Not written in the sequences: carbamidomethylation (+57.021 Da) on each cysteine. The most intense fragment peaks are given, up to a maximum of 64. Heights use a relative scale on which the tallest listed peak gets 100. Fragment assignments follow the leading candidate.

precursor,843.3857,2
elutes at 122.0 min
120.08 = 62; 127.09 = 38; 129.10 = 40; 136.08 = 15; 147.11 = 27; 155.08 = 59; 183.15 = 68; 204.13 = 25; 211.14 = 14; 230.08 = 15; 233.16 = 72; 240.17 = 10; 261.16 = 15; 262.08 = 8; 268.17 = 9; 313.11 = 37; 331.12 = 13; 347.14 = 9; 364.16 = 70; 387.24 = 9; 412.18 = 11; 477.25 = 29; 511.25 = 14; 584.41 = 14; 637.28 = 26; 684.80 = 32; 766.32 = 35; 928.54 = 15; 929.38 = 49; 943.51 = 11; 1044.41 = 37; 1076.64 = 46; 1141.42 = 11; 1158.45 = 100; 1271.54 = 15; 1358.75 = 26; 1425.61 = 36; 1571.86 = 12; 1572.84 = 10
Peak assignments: 1158.45 -> y_9 | 233.16 -> a_2 | 364.16 -> y_3 | 183.15 -> int. PI-CO | 120.08 -> immonium F | 155.08 -> int. GP | 929.38 -> y_7 | 129.10 -> y_1-H2O | 127.09 -> int. GP-CO | 1044.41 -> y_8 | 1425.61 -> y_12 | 766.32 -> y_6 | 684.80 -> y_11^2 | 477.25 -> y_4 | 147.11 -> y_1 | 637.28 -> y_5 | 204.13 -> y_2 | 230.08 -> int. ND | 136.08 -> immonium Y | 261.16 -> b_2 | 1271.54 -> y_10 | 211.14 -> int. PI | 1141.42 -> y_9-NH3 | 268.17 -> int. GPI | 347.14 -> y_3-NH3
Assignment: IFGPINDYECLCGK [secure, 99%]
Mods: only the fixed ones
Monoisotopic mass: 1684.7589 Da
Precursor neutral mass: 1684.757 Da
Order taken from the database: I1-F2

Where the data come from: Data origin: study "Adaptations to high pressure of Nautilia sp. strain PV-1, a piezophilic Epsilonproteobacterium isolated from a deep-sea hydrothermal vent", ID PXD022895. Sample species: Nautilia sp. PV-1. Proteolysis: trypsin. The instrument was Q Exactive HF.